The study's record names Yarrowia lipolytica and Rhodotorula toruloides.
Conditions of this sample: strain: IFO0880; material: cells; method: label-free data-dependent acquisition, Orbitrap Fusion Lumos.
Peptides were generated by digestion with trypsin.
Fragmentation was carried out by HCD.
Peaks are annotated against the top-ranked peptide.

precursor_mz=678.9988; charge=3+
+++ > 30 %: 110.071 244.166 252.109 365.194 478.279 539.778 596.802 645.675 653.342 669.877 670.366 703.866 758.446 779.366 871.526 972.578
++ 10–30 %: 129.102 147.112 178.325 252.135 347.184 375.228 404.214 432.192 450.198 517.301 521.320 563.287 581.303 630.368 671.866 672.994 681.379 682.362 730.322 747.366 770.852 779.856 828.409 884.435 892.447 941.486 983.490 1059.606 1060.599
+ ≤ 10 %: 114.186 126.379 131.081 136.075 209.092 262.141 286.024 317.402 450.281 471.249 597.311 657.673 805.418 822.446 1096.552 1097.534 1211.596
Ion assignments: 147.112 y1, 244.166 y2, 681.379 y6, 828.409 y7, 941.486 y8, 471.249 y8++, 539.778 y9++, 596.802 y10++, 653.342 y11++, 703.866 y12++, 779.366 y13++, 892.447 y15++, 252.109 b2, 365.194 b3, 478.279 b4, 730.322 b6, 129.102 y1-H2O, 671.866 y12-CH4SO++, 747.366 y13-CH4SO++, 770.852 y13-NH3++, 347.184 b3-H2O, 450.281 a4, 657.673 parent-CH4SO+++, 672.994 parent-H2O+++, 110.071 imm. H
Likeliest peptide: HNLIC[+47.9847]TLNHIM[+15.9949]TAQHPK
How sure: 85%
PTMs: trioxidation on C5 and oxidation on M11 | Calculated monoisotopic mass: 2033.9775 Da | Error: -1.4 ppm | Bond coverage: 12 of 16 | Observed mass: 2033.975 Da | Order not shown by the fragments: H1-N2, T12-H15